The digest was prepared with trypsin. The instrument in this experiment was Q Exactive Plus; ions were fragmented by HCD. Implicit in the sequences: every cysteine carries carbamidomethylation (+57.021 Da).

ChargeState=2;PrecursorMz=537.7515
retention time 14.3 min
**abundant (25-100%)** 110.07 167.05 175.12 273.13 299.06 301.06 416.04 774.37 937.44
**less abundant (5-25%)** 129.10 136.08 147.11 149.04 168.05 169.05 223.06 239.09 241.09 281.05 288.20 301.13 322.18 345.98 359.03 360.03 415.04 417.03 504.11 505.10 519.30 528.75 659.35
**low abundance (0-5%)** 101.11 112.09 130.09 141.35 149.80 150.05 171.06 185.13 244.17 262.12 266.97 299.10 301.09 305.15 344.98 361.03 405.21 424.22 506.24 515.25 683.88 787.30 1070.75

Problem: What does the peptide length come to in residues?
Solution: The peptide is 8 residues long.

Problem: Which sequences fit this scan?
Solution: HYDNQELR (firm)

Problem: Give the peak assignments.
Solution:
110.07	H immonium
112.09	R-NH3 immonium
136.08	Y immonium
175.12	y1
273.13	a2
288.20	y2
301.13	b2
528.75	precursor-H2O++
659.35	y5
774.37	y6
787.30	b6
937.44	y7

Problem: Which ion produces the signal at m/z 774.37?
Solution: The peak at m/z 774.37 is assigned to y6, which represents the last 6 residues (DNQELR), charge 1+.

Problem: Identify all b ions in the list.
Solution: b2 and b6.